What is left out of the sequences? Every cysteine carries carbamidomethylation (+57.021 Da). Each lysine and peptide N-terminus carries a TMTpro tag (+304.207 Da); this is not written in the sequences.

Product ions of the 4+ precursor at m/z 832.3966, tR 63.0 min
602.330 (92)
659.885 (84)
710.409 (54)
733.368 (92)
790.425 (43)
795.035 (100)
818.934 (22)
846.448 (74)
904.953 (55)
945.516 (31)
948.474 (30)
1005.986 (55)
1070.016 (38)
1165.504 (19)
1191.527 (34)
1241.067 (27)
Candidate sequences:
  SYKAPYTCGGDSDQY(ph)VLMSSPVGR (confidence 99%)
PTMs: phosphorylation on Y15
Formula: C129[13C]14H223N32[15N]4O48PS2
Intensity explained: 86%
Bond coverage: 12 of 23
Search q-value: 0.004
Protein match: Insulin receptor substrate 2 (IRS2, Q9Y4H2)
Protein positions: 809-832
Protein's organism: Homo sapiens
Marked peaks: 602.330 is y6, 659.885 is b6 2+, 710.409 is b7 2+, 733.368 is y7, 790.425 is b8 2+, 818.934 is b9 2+, 846.448 is y8, 904.953 is b11 2+, 945.516 is y9, 948.474 is b12 2+, 1005.986 is b13 2+, 1070.016 is b14 2+, 1191.527 is b15 2+, 1241.067 is b16 2+

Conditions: The sample was prepared from Homo sapiens. Phosphoproteomics study of how lung adenocarcinoma cells with ROS1 fusions adapt their signalling shortly after ALK/ROS1 kinase inhibition, focusing on Mig6 and EGFR feedback. Patient-derived ROS1 fusion cells (Cuto28) were treated with DMSO, afatinib, crizotinib or entrectinib, alone or combined with afatinib, in triplicate. The samples were TMT-multiplexed with a pooled boosting channel and profiled for tyrosine and global phosphorylation. Urea lysis, trypsin digestion, phosphotyrosine immunoprecipitation or global IMAC enrichment after high-pH RP fractionation (12 fractions), TMTpro 16-plex labelling, nanoLC-MS/MS on Q Exactive HF-X with top-20 DDA. Experimental condition: strain: Cuto28 (ROS1 fusion lung adenocarcinoma cell line); material: cells. Proteins were digested with trypsin.